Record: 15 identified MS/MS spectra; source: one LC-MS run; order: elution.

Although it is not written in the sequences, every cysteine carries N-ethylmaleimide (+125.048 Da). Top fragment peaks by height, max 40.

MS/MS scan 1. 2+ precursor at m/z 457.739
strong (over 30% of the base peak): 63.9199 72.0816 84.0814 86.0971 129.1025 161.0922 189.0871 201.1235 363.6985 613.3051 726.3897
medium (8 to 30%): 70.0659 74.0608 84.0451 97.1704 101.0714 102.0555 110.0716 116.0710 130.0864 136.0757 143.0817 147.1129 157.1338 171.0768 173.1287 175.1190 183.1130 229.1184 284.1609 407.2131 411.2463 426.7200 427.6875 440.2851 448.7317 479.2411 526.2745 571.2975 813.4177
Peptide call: TSLSDHVR
Probability: 99%
Chemical formula: C37H63N13O14; Calculated mass: 913.4617 Da; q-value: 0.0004; Source protein: Zinc finger 30C (zf30C, O44122); Measured neutral mass: 913.463 Da
Labelled peaks: y1 175.1190 | y3 411.2463 | y4 526.2745 | y5 613.3051 | y6 726.3897 | y6^2 363.6985 | y7 813.4177 | y7^2 407.2131 | b2 189.0871 | b2-18 171.0768 | b3-18 284.1609 | a1 74.0608 | a2 161.0922 | precursor-18^2 448.7317 | internal-SL-28 173.1287 | internal-SL-18 183.1130 | internal-SL 201.1235 | immonium V 72.0816 | immonium L/I 86.0971 | immonium H 110.0716

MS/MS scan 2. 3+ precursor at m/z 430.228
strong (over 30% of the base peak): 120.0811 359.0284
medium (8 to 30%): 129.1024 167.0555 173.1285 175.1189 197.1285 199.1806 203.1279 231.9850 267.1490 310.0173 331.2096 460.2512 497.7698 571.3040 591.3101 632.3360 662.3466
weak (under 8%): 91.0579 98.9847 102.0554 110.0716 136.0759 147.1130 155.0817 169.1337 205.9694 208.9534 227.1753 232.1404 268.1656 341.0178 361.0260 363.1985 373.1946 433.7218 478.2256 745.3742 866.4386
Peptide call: FFKYDKEVGR
Probability: 99%
Chemical formula: C61H89N15O16; Calculated mass: 1287.6612 Da; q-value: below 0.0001; Source protein: Serine/threonine-protein kinase Wnk (Wnk, M9PGC5); Measured neutral mass: 1287.662 Da
Labelled peaks: y1 175.1189 | y2 232.1404 | y3 331.2096 | y4 460.2512 | y7 866.4386 | y7^2 433.7218 | y8^2 497.7698 | y9^2 571.3040 | a2 267.1490 | immonium E 102.0554 | immonium F 120.0811 | immonium Y 136.0759

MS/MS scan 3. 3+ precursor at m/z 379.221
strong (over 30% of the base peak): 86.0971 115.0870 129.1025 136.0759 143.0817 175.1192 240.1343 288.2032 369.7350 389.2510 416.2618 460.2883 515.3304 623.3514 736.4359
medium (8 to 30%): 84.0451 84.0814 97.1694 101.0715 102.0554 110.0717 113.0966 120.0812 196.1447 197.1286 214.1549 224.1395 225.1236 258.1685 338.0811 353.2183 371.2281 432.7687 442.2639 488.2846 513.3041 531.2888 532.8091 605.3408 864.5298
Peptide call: AAEKIYATLR
Probability: 99%
Chemical formula: C51H86N14O15; Calculated mass: 1134.6397 Da; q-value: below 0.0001; Source protein: GH13542p (vap, Q8IR23); Measured neutral mass: 1134.641 Da
Labelled peaks: y1 175.1192 | y2 288.2032 | y3 389.2510 | y4 460.2883 | y5 623.3514 | y6 736.4359 | y7 864.5298 | y7^2 432.7687 | y9^2 532.8091 | b2 143.0817 | b5 513.3041 | y5-18 605.3408 | y8-18^2 488.2846 | a2 115.0870 | internal-EKI-18 353.2183 | internal-EKI 371.2281 | internal-AEKI 442.2639 | immonium E-18 84.0451 | immonium K-17 84.0814 | immonium L/I 86.0971 | immonium E 102.0554 | immonium Y 136.0759

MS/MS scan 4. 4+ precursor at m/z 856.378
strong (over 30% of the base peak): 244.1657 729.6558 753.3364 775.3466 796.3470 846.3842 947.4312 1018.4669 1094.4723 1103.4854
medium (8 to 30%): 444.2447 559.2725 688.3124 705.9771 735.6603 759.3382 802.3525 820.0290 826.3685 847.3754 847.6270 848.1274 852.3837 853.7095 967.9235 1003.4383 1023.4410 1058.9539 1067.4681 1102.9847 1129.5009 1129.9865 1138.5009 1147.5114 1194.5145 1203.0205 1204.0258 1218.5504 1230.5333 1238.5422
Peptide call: QAAAEENQEHKEHM(+15.99)GQVEAAAEATASEDAEPK
Probability: 90%
Chemical formula: C138H216N42O58S; Calculated mass: 3421.4964 Da; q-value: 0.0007; Source protein: SD02803p (fmt, Q95R81); Measured neutral mass: 3421.483 Da
Labelled peaks: y2 244.1657 | y4 444.2447 | y5 559.2725 | y6 688.3124 | y7 775.3466 | y8 846.3842 | y9 947.4312 | y10 1018.4669 | y11 1147.5114 | y12 1218.5504 | y21^3 729.6558 | b19^2 1067.4681 | b20^2 1102.9847 | b20^3 735.6603 | b21^2 1138.5009 | b21^3 759.3382 | b22^2 1203.0205 | b22^3 802.3525 | b23^2 1238.5422 | y11-18 1129.5009 | b18-17^2 1023.4410 | b19-17^2 1058.9539 | b20-17^2 1094.4723 | b21-17^2 1129.9865 | b22-17^2 1194.5145 | b20^2 isotope 1103.4854

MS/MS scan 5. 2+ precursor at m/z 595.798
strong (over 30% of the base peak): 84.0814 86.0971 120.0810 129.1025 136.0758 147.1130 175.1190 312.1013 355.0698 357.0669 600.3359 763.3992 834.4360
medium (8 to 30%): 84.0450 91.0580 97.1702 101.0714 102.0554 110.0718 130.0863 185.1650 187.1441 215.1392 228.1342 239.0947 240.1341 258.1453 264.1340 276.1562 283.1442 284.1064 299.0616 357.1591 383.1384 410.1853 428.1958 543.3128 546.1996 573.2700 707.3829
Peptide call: CKAYGPGLEK
Probability: 99%
Chemical formula: C53H83N13O16S; Calculated mass: 1189.5801 Da; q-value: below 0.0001; Source protein: Filamin-A (cher, Q9VEN1); Measured neutral mass: 1189.581 Da
Labelled peaks: y1 147.1130 | y2 276.1562 | y5 543.3128 | y6 600.3359 | y7 763.3992 | y8 834.4360 | b2 357.1591 | b3 428.1958 | y1-18 129.1025 | y1-17 130.0863 | y2-18 258.1453 | b3-18 410.1853 | immonium E-18 84.0450 | immonium K-17 84.0814 | immonium L/I 86.0971 | immonium E 102.0554 | immonium Y 136.0758

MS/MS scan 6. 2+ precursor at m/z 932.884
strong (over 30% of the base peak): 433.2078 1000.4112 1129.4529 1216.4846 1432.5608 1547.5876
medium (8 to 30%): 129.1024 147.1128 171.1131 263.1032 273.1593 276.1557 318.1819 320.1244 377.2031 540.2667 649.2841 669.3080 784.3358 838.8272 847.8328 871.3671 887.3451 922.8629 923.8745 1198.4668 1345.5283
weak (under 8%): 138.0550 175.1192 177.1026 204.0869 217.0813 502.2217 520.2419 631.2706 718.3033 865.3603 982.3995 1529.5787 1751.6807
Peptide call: LGFDSESEESDEYTEK
Probability: 99%
Chemical formula: C78H113N17O36; Calculated mass: 1863.7534 Da; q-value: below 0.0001; Measured neutral mass: 1863.753 Da
Labelled peaks: y1 147.1128 | y2 276.1557 | y3 377.2031 | y4 540.2667 | y5 669.3080 | y6 784.3358 | y7 871.3671 | y8 1000.4112 | y9 1129.4529 | y10 1216.4846 | y11 1345.5283 | y12 1432.5608 | y13 1547.5876 | y14^2 847.8328 | y15 1751.6807 | b2 171.1131 | b3 318.1819 | b4 433.2078 | b5 520.2419 | b6 649.2841 | b8 865.3603 | y1-18 129.1024 | y8-18 982.3995 | y10-18 1198.4668 | y13-18 1529.5787 | y14-18^2 838.8272 | b6-18 631.2706 | b7-18 718.3033 | precursor-18^2 923.8745 | internal-SE 217.0813 | internal-FD 263.1032 | internal-GFD 320.1244

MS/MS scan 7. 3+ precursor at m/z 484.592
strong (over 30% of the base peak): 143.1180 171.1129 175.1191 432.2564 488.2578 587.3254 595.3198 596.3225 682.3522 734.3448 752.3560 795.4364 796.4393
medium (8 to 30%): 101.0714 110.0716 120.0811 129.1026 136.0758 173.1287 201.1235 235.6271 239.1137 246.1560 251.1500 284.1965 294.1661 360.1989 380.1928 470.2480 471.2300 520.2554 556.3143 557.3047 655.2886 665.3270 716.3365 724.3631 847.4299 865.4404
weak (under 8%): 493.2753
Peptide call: ELHLDGSIVQNAR
Probability: 99%
Chemical formula: C61H102N20O21; Calculated mass: 1450.7528 Da; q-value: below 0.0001; Measured neutral mass: 1450.754 Da
Labelled peaks: y1 175.1191 | y2 246.1560 | y3 360.1989 | y4 488.2578 | y5 587.3254 | y5^2 294.1661 | b3 380.1928 | b4 493.2753 | b6 665.3270 | b7 752.3560 | b8 865.4404 | y4-18 470.2480 | y4-17 471.2300 | b7-18 734.3448 | b8-18 847.4299 | a7 724.3631 | internal-SI-28 173.1287 | internal-SI 201.1235 | internal-LH 251.1500 | immonium Q 101.0714 | immonium H 110.0716

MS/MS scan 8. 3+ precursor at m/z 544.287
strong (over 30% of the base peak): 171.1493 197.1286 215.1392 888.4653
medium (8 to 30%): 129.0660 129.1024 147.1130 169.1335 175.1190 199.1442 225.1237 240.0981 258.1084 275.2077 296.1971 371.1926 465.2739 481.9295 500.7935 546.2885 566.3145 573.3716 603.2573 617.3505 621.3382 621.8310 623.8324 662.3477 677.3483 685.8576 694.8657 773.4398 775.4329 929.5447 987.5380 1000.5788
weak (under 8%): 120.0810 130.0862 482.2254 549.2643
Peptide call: EIEQMADQINAIKK
Probability: 99%
Chemical formula: C69H119N19O24S; Calculated mass: 1629.8396 Da; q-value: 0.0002; Measured neutral mass: 1629.839 Da
Labelled peaks: y1 147.1130 | y2 275.2077 | y5 573.3716 | y8 929.5447 | y8^2 465.2739 | y9 1000.5788 | y9^2 500.7935 | y10^2 566.3145 | y12^2 694.8657 | y1-18 129.1024 | y1-17 130.0862 | y11-18^2 621.3382 | y11-17^2 621.8310 | y12-18^2 685.8576 | b2-18 225.1237 | b4-18 482.2254 | a2 215.1392 | internal-IEQ 371.1926

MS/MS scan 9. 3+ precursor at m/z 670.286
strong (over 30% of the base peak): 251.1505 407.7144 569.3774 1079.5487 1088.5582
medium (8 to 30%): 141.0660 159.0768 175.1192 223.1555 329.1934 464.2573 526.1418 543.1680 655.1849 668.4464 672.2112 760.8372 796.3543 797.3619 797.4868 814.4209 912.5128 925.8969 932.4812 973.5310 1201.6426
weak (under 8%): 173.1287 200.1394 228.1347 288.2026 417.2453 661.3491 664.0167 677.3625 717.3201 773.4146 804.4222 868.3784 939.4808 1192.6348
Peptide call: GTDGSASYVDFLCHM(+15.99)HK
Probability: 90%
Chemical formula: C86H125N23O29S2; Calculated mass: 2007.8455 Da; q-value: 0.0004; Source protein: Secretory 24CD, isoform C (Sec24CD, M9PC99); Measured neutral mass: 2007.836 Da
Labelled peaks: y10^2 717.3201 | y11^2 760.8372 | y12^2 796.3543 | y14^2 868.3784 | y15^2 925.8969 | b2 159.0768 | b2-18 141.0660

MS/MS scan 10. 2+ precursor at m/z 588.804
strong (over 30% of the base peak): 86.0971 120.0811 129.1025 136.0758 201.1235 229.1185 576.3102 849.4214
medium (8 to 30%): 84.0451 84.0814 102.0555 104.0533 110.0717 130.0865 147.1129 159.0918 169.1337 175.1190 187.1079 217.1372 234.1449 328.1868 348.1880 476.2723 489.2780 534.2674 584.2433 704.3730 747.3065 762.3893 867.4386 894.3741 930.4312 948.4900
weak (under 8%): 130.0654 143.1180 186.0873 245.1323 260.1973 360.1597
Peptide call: DIVSWSSNLR
Probability: 99%
Chemical formula: C51H81N15O17; Calculated mass: 1175.5935 Da; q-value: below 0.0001; Source protein: Karst, isoform E (kst, A8JNJ6); Measured neutral mass: 1175.593 Da
Labelled peaks: y1 175.1190 | y4 489.2780 | y5 576.3102 | y6 762.3893 | y7 849.4214 | y8 948.4900 | b2 229.1185 | b3 328.1868 | a2 201.1235 | internal-VS 187.1079 | immonium L/I 86.0971 | immonium W 159.0918

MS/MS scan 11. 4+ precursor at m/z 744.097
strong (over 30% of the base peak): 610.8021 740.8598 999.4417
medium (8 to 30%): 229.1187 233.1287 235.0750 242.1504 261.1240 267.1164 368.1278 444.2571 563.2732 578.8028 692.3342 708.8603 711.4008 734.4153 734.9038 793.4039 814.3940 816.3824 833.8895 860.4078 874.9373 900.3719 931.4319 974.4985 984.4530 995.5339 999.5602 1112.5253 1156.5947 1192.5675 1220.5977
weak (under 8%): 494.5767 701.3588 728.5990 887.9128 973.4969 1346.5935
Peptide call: DSQDKYYVLSM(+15.99)FPYPSGNLHM(+15.99)GHVR
Probability: 90%
Chemical formula: C132H193N35O40S2; Calculated mass: 2972.3585 Da; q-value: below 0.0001; Source protein: leucine--tRNA ligase (LeuRS-m, Q9VZ82); Measured neutral mass: 2972.359 Da
Labelled peaks: y11 1220.5977 | y11^2 610.8021 | y12^2 692.3342 | y13^2 740.8598 | y14^2 814.3940 | y15^2 887.9128 | y16^2 931.4319 | b7 900.3719 | b8 999.4417 | b9 1112.5253 | b11 1346.5935 | y11-64 1156.5947 | y11-64^2 578.8028 | y13-64^2 708.8603 | internal-PY-28 233.1287 | internal-SM(+15.99) 235.0750 | internal-PY 261.1240

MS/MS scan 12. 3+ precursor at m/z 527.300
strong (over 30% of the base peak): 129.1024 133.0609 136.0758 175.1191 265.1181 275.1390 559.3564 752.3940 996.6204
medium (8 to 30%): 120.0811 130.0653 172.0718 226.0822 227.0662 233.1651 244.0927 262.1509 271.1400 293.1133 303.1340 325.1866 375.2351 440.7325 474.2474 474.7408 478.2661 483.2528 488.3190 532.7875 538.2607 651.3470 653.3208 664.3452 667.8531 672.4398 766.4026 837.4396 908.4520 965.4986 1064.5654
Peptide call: YEYKPNLIAILSR
Probability: 99%
Chemical formula: C74H118N18O20; Calculated mass: 1578.8770 Da; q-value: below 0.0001; Measured neutral mass: 1578.878 Da
Labelled peaks: y1 175.1191 | y2 262.1509 | y3 375.2351 | y4 488.3190 | y5 559.3564 | y6 672.4398 | y9 996.6204 | b2 293.1133 | b7 908.4520 | a2 265.1181 | internal-PNL 325.1866 | immonium Y 136.0758

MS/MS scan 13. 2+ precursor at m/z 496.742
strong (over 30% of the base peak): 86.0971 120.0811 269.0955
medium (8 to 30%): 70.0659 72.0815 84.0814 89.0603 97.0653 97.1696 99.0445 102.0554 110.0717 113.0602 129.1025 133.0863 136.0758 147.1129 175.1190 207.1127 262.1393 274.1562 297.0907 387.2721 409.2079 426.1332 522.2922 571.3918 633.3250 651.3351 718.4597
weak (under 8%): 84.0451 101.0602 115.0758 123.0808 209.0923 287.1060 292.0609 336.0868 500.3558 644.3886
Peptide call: CIEIFDK
Probability: 99%
Chemical formula: C45H69N9O14S; Calculated mass: 991.4685 Da; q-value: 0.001; Source protein: Presequence protease, mitochondrial (CG3107, Q9V9E3); Measured neutral mass: 991.469 Da
Labelled peaks: y1 147.1129 | y2 262.1393 | y3 409.2079 | y4 522.2922 | y5 651.3351 | y1-18 129.1025 | y5-18 633.3250 | immonium E-18 84.0451 | immonium K-17 84.0814 | immonium L/I 86.0971 | immonium E 102.0554 | immonium F 120.0811

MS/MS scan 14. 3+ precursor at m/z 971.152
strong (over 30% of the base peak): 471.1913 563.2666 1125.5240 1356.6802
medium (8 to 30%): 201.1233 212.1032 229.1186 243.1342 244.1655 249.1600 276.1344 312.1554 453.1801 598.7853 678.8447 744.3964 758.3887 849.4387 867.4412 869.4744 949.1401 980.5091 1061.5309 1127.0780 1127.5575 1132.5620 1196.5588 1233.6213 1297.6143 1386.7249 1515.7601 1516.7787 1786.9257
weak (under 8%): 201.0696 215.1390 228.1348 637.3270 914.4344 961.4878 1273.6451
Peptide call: FQLM(+15.99)LPHGLYGLEVTAPNYESQM(+15.99)IK
Probability: 90%
Chemical formula: C132H203N31O39S2; Calculated mass: 2910.4296 Da; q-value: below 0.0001; Source protein: Carboxypeptidase D (svr, P42787); Measured neutral mass: 2910.434 Da
Labelled peaks: y7 914.4344 | y9 1125.5240 | y9^2 563.2666 | y10 1196.5588 | y10^2 598.7853 | y11 1297.6143 | b2 276.1344 | b11 1273.6451 | b11^2 637.3270 | b12 1386.7249 | b13 1515.7601 | b13^2 758.3887 | b16 1786.9257 | y9-64 1061.5309 | y10-64 1132.5620 | b15-18^2 849.4387 | internal-VT 201.1233 | internal-PN 212.1032 | internal-LE-28 215.1390 | internal-EV 229.1186 | internal-LE 243.1342

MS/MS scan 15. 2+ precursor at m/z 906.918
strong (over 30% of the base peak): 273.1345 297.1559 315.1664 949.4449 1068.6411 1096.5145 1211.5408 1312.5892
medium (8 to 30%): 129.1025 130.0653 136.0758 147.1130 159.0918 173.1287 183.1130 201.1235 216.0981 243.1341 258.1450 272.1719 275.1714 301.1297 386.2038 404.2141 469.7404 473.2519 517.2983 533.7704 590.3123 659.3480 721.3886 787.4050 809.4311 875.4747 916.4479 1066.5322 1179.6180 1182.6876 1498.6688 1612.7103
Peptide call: VTNWTDFCGFLEQK
Probability: 99%
Chemical formula: C83H117N19O25S; Calculated mass: 1811.8189 Da; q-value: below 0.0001; Measured neutral mass: 1811.821 Da
Labelled peaks: y1 147.1130 | y2 275.1714 | y3 404.2141 | y4 517.2983 | y6 721.3886 | y7 949.4449 | y8 1096.5145 | y9 1211.5408 | y10 1312.5892 | y11 1498.6688 | y12 1612.7103 | b2 201.1235 | b3 315.1664 | y1-18 129.1025 | y2-17 258.1450 | y3-18 386.2038 | b2-18 183.1130 | b3-18 297.1559 | a2 173.1287 | internal-TN 216.0981 | internal-LE 243.1341 | internal-NW-28 273.1345 | internal-NW 301.1297 | immonium W 159.0918

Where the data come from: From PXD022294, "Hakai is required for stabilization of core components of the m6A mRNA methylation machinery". The biological material was derived from Drosophila melanogaster. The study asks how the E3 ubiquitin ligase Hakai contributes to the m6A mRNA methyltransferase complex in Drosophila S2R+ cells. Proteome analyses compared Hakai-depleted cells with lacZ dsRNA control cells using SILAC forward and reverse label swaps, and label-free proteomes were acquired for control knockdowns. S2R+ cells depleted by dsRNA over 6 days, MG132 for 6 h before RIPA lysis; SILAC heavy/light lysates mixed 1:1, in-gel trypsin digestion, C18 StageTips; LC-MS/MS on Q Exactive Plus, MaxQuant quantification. Digested with trypsin. Instrument used: Q Exactive Plus. Fragmentation used: HCD.